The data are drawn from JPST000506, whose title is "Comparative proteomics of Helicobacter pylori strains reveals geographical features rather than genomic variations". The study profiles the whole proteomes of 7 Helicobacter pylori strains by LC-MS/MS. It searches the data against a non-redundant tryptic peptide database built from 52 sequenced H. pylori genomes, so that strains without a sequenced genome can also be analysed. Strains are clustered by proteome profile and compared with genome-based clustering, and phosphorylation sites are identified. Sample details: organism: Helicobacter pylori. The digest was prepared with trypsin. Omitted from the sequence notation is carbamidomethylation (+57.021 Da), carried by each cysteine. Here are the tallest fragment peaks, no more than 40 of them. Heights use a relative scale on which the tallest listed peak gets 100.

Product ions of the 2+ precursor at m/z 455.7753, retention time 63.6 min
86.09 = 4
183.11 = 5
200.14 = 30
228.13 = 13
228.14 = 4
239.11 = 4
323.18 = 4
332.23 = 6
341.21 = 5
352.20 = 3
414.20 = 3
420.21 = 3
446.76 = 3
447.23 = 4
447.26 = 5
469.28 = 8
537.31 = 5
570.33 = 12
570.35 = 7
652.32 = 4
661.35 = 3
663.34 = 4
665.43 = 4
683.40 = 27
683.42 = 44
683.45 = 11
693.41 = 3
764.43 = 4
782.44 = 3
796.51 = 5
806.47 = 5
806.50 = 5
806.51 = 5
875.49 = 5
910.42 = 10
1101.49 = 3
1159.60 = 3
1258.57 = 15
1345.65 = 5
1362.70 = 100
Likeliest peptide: NILTHGKK (99%)
Monoisotopic mass: 909.5396 Da; Share of listed intensity explained: 36%; Cleavages seen: 6 of 7; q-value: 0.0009; Precursor neutral mass: 909.536 Da; Order not fixed by the main ion series: G6-K7
Peaks accounted for: 683.42 y6 | 200.14 a2 | 228.13 b2 | 570.33 y5 | 469.28 y4 | 332.23 y3 | 796.51 y7 | 341.21 b3 | 447.26 p-NH3 2+ | 764.43 b7 | 323.18 int HGK | 446.76 p-H2O 2+ | 352.20 int LTH